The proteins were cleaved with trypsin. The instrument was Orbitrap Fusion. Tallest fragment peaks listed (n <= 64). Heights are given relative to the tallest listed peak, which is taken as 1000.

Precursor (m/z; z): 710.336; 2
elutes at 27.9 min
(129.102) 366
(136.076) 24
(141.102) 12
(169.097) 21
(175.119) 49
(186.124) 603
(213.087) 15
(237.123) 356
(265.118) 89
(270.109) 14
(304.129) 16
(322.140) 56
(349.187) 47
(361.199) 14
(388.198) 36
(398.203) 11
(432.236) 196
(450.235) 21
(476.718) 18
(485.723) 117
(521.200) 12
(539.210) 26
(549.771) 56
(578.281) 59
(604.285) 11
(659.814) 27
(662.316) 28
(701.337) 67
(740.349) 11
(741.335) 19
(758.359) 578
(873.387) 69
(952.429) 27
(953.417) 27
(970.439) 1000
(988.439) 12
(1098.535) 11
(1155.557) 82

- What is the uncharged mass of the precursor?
  It is 1418.657 Da, since (m/z − 1.00728) × 2 gives that value.

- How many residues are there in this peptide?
  Its length is 13 residues.

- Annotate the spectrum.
  y1 = 175.119, y2 = 361.199, y3 = 432.236, y5 = 604.285, y6 = 701.337, y7 = 758.359, y8 = 873.387, y9 = 970.439, y9^2+ = 485.723, y10 = 1098.535, y10^2+ = 549.771, y11 = 1155.557, y11^2+ = 578.281, y12^2+ = 659.814, b2 = 265.118, b3 = 322.140, b4 = 450.235, b6 = 662.316, b10 = 988.439, y7-18 = 740.349, y7-17 = 741.335, y9-18 = 952.429, y9-17 = 953.417, y9-18^2+ = 476.718, b3-18 = 304.129, a2 = 237.123, internal-GK = 186.124, internal-PD = 213.087, internal-PDG = 270.109, internal-YGK = 349.187, internal-GKPD = 398.203, internal-PDGPGD = 539.210, Y immonium = 136.076

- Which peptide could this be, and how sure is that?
  - TYGKPDGPGDAWR 99%

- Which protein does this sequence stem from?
  Kinesin-like protein KIF1C (KIF1C, O43896), residues 785 to 797.

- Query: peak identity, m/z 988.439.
  That peak, m/z 988.439, is b10: the first 10 residues (TYGKPDGPGD), charge 1+.